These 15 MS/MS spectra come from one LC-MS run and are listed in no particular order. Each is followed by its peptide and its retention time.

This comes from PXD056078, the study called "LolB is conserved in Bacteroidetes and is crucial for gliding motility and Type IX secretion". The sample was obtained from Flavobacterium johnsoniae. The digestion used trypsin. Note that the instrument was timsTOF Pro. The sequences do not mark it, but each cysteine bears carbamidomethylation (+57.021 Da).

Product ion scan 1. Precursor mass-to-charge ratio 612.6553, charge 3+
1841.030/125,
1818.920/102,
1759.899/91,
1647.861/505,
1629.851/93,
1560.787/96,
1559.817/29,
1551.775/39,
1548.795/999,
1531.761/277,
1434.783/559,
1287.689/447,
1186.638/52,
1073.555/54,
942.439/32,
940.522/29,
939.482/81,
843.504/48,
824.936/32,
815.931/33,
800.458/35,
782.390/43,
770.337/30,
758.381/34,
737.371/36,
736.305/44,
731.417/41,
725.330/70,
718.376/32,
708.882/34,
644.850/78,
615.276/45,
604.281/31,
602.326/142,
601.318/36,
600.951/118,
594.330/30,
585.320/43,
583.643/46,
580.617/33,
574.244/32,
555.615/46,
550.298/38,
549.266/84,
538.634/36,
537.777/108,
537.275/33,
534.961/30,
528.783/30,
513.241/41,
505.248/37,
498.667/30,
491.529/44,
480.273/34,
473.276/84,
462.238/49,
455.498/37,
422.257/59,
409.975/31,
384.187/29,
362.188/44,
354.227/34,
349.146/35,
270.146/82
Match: STVNFTIDDLKEIANR
ID confidence: very strong
Fragment matches: {"270.146": "b3-18", "384.187": "b4-18", "422.257": "y7^2", "473.276": "y4", "537.275": "y9^2", "549.266": "b5", "583.643": "y15^3", "585.320": "y10-17^2", "602.326": "y5", "708.882": "y12-18^2", "815.931": "y14-17^2", "843.504": "y7", "940.522": "y8-18", "1073.555": "y9", "1186.638": "y10", "1287.689": "y11", "1531.761": "y13-17", "1548.795": "y13", "1629.851": "y14-18", "1647.861": "y14"}
Retention time: 43.1 min

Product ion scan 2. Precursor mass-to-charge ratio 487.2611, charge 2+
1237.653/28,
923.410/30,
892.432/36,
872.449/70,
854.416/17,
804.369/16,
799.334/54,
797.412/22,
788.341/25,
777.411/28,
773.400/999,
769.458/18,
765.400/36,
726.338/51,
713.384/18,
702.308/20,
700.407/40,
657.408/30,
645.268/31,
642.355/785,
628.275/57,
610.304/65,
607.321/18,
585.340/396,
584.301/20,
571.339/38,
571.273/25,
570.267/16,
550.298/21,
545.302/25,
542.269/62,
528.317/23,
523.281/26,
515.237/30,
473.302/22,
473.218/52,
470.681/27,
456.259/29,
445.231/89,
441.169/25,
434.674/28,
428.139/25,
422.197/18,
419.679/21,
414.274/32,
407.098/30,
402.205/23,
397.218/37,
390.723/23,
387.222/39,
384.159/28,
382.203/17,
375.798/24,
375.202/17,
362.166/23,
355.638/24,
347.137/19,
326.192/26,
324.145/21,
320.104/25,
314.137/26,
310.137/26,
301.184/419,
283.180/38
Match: TVMGGGGLPGK
ID confidence: very strong
Fragment matches: {"283.180": "y3-18", "301.184": "y3", "414.274": "y4", "528.317": "y6", "585.340": "y7", "642.355": "y8", "773.400": "y9", "872.449": "y10"}
Retention time: 20.8 min

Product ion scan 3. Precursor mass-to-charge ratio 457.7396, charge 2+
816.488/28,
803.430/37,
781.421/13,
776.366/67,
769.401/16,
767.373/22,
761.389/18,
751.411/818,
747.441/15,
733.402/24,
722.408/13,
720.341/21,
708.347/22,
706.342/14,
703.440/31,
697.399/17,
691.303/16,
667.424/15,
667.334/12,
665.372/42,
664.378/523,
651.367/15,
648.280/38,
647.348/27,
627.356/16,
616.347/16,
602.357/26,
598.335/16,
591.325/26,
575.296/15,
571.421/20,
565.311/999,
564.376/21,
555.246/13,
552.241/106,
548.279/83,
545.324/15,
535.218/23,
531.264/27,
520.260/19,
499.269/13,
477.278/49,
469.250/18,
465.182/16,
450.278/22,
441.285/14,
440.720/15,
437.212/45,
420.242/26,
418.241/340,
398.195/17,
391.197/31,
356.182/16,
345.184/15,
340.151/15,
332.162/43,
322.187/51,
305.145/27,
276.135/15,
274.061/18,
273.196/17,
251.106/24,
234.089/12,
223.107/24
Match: YSVFGSVR
ID confidence: very strong
Fragment matches: {"223.107": "a2", "251.106": "b2", "332.162": "b3-18", "391.197": "internal SVFG", "418.241": "y4", "548.279": "y5-17", "565.311": "y5", "647.348": "y6-17", "664.378": "y6", "733.402": "y7-18", "751.411": "y7"}
Retention time: 29.5 min

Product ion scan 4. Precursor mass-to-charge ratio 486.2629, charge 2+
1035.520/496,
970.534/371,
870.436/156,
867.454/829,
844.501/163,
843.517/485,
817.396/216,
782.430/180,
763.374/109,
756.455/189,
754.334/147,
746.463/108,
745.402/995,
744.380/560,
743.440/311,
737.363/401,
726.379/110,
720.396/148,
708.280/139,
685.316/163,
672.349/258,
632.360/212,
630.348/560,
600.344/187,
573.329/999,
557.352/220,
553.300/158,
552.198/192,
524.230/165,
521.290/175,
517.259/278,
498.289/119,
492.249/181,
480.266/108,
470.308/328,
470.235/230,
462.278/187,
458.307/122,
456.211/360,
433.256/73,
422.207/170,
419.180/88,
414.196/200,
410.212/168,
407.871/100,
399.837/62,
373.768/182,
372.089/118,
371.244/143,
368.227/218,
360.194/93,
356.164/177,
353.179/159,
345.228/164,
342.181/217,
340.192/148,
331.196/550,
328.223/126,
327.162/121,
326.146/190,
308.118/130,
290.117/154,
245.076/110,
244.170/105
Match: NLNIADSPK
ID confidence: very strong
Fragment matches: {"244.170": "y2", "331.196": "y3", "342.181": "b3", "517.259": "y5", "630.348": "y6", "726.379": "y7-18", "744.380": "y7"}
Retention time: 20.7 min

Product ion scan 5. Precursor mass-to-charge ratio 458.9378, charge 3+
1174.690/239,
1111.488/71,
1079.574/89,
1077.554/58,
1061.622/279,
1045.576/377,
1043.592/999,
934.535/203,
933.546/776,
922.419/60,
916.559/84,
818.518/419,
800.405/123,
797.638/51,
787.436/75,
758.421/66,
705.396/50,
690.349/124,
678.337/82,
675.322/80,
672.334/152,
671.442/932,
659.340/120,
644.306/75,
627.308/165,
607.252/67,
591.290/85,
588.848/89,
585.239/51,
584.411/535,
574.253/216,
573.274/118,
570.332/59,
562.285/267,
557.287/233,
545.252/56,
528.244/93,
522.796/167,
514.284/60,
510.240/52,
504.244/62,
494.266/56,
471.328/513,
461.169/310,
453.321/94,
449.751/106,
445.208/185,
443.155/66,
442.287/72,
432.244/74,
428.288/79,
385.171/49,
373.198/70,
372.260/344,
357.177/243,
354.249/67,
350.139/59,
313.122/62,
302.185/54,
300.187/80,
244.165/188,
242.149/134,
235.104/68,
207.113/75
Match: SLIQDFSIVKPK
ID confidence: very strong
Fragment matches: {"242.149": "internal IQ", "244.165": "y2", "354.249": "y3-18", "357.177": "internal IQD", "372.260": "y3", "428.288": "internal SIVK", "453.321": "y4-18", "471.328": "y4", "504.244": "internal IQDF", "522.796": "y9-17^2", "557.287": "b5", "584.411": "y5", "671.442": "y6", "818.518": "y7", "933.546": "y8", "1043.592": "y9-18", "1174.690": "y10"}
Retention time: 40.2 min

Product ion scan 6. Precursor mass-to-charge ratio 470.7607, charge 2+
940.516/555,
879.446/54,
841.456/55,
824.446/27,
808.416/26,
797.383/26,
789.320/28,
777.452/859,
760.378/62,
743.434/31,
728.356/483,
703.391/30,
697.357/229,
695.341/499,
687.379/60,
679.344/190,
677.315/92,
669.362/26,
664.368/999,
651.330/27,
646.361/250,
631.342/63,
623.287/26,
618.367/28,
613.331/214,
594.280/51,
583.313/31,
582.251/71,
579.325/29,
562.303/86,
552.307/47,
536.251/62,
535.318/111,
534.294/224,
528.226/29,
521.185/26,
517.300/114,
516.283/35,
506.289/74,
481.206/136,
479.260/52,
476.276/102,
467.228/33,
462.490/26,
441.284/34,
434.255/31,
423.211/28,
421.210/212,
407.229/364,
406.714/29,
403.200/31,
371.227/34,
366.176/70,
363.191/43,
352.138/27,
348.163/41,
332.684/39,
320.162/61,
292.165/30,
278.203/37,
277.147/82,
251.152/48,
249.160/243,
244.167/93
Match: YLEKYPK
ID confidence: very strong
Fragment matches: {"244.167": "y2", "249.160": "a2", "292.165": "internal KY", "332.684": "y5^2", "371.227": "internal LEK", "403.200": "internal EKY-18", "407.229": "y3", "421.210": "internal EKY", "516.283": "b4-18", "534.294": "b4", "646.361": "y5-18", "664.368": "y5", "669.362": "a5", "679.344": "b5-18", "697.357": "b5", "777.452": "y6", "940.516": "parent"}
Another precursor seems to contribute: TLDHLDTK [z=2] - y3 363.191, b4 467.228, y4 476.276, y5 613.331, b6 695.341, y6 728.356
Retention time: 13.5 min

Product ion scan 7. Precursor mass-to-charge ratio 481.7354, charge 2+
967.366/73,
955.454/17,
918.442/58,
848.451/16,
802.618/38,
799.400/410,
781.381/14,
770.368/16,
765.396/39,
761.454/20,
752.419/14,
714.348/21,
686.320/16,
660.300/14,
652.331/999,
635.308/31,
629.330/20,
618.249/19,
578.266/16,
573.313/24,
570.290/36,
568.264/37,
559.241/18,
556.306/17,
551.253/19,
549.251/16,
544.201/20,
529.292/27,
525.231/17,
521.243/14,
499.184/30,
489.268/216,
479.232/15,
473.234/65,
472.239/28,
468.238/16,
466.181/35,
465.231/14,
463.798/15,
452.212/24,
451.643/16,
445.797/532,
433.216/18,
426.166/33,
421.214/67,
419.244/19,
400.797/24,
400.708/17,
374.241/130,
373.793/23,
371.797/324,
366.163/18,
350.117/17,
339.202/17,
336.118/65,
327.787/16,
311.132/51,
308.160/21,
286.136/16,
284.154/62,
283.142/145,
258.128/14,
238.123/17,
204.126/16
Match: YFYDGLGK
ID confidence: very strong
Fragment matches: {"283.142": "a2", "336.118": "internal YDG", "374.241": "y4", "426.166": "internal FYD", "472.239": "y5-17", "489.268": "y5", "635.308": "y6-17", "652.331": "y6", "781.381": "y7-18", "799.400": "y7"}
Retention time: 30.6 min

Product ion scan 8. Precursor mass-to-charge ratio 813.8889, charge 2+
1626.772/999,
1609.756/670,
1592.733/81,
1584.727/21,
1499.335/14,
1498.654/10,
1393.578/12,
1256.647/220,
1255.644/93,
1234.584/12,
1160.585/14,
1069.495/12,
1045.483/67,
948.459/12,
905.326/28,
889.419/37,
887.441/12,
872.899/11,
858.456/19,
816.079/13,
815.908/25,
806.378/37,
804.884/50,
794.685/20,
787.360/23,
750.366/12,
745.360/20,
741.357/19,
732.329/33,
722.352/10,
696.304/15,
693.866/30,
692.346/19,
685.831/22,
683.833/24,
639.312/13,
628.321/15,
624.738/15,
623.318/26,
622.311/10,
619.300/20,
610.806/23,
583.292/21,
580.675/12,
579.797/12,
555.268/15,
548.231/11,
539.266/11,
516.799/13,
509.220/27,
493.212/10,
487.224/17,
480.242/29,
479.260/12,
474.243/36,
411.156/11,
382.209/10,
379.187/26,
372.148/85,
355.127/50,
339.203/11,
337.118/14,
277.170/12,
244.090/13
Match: QDQPLGTGHAIMCAK
ID confidence: very strong
Fragment matches: {"244.090": "b2", "355.127": "b3-17", "372.148": "b3", "509.220": "y4", "579.797": "y11^2", "622.311": "y5", "628.321": "y12^2", "639.312": "b6", "683.833": "y13-17^2", "692.346": "y13^2", "696.304": "b13-18^2", "722.352": "b7-18", "732.329": "b14-17^2", "741.357": "y14-17^2", "804.884": "parent-18^2", "1045.483": "y10", "1255.644": "y12", "1626.772": "parent"}
Retention time: 23.3 min

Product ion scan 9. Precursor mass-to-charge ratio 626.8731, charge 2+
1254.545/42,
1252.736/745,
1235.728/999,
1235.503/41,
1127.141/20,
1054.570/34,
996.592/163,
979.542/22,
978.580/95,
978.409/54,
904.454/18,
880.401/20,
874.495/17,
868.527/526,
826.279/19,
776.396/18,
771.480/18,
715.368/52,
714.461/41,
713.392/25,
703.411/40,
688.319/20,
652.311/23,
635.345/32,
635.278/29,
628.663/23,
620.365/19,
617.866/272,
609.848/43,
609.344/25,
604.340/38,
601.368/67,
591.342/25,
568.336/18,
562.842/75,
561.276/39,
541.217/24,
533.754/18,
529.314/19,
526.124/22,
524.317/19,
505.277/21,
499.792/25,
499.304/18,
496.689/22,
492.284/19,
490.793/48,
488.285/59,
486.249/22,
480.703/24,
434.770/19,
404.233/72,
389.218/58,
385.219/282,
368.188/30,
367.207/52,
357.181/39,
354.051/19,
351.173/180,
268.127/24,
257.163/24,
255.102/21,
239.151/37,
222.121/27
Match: QKQPGLIVVDR
ID confidence: very strong
Fragment matches: {"239.151": "b2-18", "257.163": "b2", "367.207": "b3-18", "368.188": "b3-17", "385.219": "b3", "389.218": "y3", "434.770": "y8^2", "488.285": "y4", "562.842": "y10^2", "601.368": "y5", "617.866": "parent-18^2", "635.345": "b6-17", "714.461": "y6", "771.480": "y7", "868.527": "y8", "978.580": "y9-18", "996.592": "y9"}
Retention time: 24.6 min

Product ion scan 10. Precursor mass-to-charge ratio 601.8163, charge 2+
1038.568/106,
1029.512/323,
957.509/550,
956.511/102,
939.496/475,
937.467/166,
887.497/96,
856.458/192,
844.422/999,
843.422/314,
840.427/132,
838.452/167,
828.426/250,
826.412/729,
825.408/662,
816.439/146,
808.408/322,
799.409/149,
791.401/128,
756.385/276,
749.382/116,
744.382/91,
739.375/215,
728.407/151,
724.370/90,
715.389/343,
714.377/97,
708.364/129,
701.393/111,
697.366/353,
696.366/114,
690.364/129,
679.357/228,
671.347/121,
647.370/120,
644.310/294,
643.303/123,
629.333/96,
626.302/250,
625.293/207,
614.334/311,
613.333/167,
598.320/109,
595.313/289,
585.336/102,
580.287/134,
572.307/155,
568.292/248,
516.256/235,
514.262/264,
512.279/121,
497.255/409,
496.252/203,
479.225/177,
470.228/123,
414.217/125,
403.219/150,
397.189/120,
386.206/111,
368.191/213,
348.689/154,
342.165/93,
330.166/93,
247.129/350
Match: TVGAGQVTEIVE
ID confidence: very strong
Fragment matches: {"247.129": "y2", "330.166": "internal VTE", "368.191": "b5-18", "386.206": "b5", "496.252": "b6-18", "514.262": "b6", "585.336": "a7", "595.313": "b7-18", "613.333": "b7", "696.366": "b8-18", "714.377": "b8", "799.409": "y7-18", "825.408": "b9-18", "843.422": "b9", "939.496": "b10-17", "956.511": "b10"}
Retention time: 34.8 min

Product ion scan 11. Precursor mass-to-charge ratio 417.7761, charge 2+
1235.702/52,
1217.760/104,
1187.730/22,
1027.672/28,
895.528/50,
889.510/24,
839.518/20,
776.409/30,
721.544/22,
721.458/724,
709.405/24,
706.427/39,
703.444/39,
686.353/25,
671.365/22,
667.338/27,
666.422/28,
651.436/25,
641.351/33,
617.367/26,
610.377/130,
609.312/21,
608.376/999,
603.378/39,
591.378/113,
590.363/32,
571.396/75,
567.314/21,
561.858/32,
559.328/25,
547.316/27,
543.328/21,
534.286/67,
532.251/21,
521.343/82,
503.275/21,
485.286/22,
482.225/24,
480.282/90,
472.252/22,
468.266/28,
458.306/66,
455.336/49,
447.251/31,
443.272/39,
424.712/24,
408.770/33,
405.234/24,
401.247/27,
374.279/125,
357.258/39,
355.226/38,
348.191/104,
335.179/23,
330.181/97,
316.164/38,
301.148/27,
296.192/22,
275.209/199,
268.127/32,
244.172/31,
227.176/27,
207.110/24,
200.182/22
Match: ILSFVKK
ID confidence: very strong
Fragment matches: {"227.176": "b2", "275.209": "y2", "296.192": "b3-18", "330.181": "internal LSF-18", "348.191": "internal LSF", "374.279": "y3", "408.770": "parent-18^2", "443.272": "b4-18", "521.343": "y4", "590.363": "y5-18", "608.376": "y5", "703.444": "y6-18", "721.458": "y6"}
Retention time: 22.9 min

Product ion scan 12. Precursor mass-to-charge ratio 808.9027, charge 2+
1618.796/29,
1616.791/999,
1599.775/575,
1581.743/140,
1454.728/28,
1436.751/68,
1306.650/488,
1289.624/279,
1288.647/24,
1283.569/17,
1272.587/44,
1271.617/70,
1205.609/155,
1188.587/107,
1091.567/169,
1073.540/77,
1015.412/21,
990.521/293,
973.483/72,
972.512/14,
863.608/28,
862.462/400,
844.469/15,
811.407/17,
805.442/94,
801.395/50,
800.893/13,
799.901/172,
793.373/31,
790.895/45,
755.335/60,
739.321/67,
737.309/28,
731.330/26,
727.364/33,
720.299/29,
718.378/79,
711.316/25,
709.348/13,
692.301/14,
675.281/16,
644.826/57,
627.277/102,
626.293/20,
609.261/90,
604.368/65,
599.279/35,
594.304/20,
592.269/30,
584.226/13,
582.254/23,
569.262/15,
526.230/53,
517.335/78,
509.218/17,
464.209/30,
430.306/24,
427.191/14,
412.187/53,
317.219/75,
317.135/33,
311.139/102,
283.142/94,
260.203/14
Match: YFTNTQGSNSSIGLK
ID confidence: very strong
Fragment matches: {"283.142": "a2", "311.139": "b2", "317.219": "y3", "412.187": "b3", "430.306": "y4", "517.335": "y5", "526.230": "b4", "594.304": "y12-18^2", "599.279": "a5", "604.368": "y6", "609.261": "b5-18", "627.277": "b5", "644.826": "y13-18^2", "727.364": "y14^2", "755.335": "b6", "799.901": "parent-18^2", "805.442": "y8", "862.462": "y9", "972.512": "y10-18", "990.521": "y10", "1091.567": "y11", "1188.587": "y12-17", "1205.609": "y12", "1288.647": "y13-18", "1289.624": "y13-17", "1306.650": "y13", "1616.791": "parent"}
Retention time: 27.7 min

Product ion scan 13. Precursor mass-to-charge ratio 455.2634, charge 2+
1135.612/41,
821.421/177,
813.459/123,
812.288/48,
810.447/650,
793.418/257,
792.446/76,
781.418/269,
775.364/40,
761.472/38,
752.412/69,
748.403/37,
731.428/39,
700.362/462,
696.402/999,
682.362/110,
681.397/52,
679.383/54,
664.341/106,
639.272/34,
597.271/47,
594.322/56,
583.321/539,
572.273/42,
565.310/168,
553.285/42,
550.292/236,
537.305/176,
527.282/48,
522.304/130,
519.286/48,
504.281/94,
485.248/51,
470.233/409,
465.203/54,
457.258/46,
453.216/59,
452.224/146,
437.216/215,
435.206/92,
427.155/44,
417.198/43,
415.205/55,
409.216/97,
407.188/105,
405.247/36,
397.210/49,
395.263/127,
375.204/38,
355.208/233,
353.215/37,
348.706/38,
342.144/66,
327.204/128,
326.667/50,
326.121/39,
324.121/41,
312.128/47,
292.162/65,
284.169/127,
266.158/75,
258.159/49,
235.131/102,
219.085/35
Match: VNLIDAHK
ID confidence: very strong
Fragment matches: {"266.158": "y2-18", "284.169": "y2", "292.162": "y5^2", "327.204": "b3", "348.706": "y6^2", "355.208": "y3", "397.210": "y7-17^2", "437.216": "internal IDAH", "452.224": "y4-18", "453.216": "y4-17", "470.233": "y4", "537.305": "b5-18", "565.310": "y5-18", "583.321": "y5", "679.383": "y6-17", "696.402": "y6", "792.446": "y7-18", "793.418": "y7-17", "810.447": "y7"}
Retention time: 17.8 min

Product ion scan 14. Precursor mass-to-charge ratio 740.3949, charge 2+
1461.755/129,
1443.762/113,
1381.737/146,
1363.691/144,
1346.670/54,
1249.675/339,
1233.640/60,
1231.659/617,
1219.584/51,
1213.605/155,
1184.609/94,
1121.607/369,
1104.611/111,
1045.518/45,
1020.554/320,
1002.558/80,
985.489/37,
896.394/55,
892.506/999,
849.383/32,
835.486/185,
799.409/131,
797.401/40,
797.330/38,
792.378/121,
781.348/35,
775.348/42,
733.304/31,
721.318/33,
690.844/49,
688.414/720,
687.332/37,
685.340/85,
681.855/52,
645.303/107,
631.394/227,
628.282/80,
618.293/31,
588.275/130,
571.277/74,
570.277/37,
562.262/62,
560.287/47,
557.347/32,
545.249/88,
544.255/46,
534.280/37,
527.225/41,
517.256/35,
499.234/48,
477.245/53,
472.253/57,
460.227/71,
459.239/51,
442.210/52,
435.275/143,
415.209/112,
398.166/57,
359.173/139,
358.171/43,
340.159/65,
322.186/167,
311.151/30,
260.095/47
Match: VMQTQGFGPVLFR
ID confidence: very strong
Fragment matches: {"322.186": "y2", "358.171": "internal QTQ", "359.173": "b3", "435.275": "y3", "442.210": "b4-18", "460.227": "b4", "560.287": "a5", "570.277": "b5-18", "588.275": "b5", "628.282": "b6-17", "631.394": "y5", "645.303": "b6", "681.855": "y12-18^2", "688.414": "y6", "775.348": "b7-17", "792.378": "b7", "835.486": "y7", "849.383": "b8", "892.506": "y8", "1020.554": "y9", "1045.518": "b10", "1121.607": "y10", "1231.659": "y11-18", "1249.675": "y11", "1363.691": "y12-17"}
Retention time: 44.5 min

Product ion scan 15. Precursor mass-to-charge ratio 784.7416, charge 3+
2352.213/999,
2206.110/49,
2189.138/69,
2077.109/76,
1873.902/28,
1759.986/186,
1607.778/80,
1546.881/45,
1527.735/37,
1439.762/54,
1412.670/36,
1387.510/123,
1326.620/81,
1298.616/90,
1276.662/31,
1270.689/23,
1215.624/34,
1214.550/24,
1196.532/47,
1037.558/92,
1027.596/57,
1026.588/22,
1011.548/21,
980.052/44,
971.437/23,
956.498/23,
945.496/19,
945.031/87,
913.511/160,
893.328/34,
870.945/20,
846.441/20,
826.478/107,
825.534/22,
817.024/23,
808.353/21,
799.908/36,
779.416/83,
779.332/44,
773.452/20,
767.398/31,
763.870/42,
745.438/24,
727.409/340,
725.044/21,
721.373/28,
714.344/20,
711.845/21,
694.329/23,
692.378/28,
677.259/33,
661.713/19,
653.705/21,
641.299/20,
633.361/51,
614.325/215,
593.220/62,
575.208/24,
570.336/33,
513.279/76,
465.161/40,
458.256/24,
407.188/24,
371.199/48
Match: YDDAQTIYKDLLSVLTAASHK
ID confidence: very strong
Fragment matches: {"371.199": "y3", "465.161": "b4", "513.279": "y5", "570.336": "y11^2", "575.208": "b5-18", "593.220": "b5", "614.325": "y6", "653.705": "y18^3", "711.845": "b12-17^2", "727.409": "y7", "763.870": "b13^2", "826.478": "y8", "913.511": "y9", "980.052": "y18^2", "1026.588": "y10", "1037.558": "y19^2", "1326.620": "b11", "1607.778": "b14-18", "1759.986": "y16", "2189.138": "y20", "2206.110": "b20", "2352.213": "parent"}
Retention time: 61.3 min